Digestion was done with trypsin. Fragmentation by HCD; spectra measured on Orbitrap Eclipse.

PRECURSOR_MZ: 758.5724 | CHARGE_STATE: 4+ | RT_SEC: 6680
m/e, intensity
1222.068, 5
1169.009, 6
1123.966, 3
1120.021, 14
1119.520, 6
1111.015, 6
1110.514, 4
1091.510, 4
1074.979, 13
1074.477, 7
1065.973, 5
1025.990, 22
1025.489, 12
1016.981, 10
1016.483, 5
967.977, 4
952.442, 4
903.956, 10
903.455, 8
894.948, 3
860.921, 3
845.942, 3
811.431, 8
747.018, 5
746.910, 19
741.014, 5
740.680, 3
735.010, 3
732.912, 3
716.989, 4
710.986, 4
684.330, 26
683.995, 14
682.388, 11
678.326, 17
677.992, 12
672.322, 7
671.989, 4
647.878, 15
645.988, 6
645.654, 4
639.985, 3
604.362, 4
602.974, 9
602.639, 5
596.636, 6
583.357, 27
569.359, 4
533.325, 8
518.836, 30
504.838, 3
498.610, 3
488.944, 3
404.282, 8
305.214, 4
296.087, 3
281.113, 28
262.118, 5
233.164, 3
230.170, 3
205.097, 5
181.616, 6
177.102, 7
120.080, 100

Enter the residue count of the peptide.
Its length is 20 residues.

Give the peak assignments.
120.080 [immonium F], 518.836 [b4 2+], 281.113 [y2], 583.357 [b5 2+], 746.910 [b8-H3PO4 2+], 647.878 [b6 2+], 1074.979 [b13-H3PO4 2+ 13C], 682.388 [b7-H3PO4 2+], 533.325 [b2], 404.282 [b1], 811.431 [b9-H3PO4 2+], 1074.477 [b13-H3PO4 2+], 177.102 [int. GF-CO], 205.097 [int. GF], 262.118 [int. GFG], 604.362 [b3], 952.442 [b11-H3PO4 2+], 305.214 [whole tag]

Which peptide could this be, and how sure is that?
1. (tmtpro)-VEAK(tmtpro)EES(ph)EES(ph)DEDMGFGLFD | 99%

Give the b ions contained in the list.
b1, b2, b3, b4, b5 and b6.

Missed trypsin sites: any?
1 (after K4).

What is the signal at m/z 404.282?
The peak at m/z 404.282 belongs to b1, i.e. the first residue (V), charge 1+.

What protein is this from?
Putative ribosomal protein uL10-like (RPLP0P6, Q8NHW5), residues 298 to 317; the same sequence is also encoded elsewhere (other genes: 1).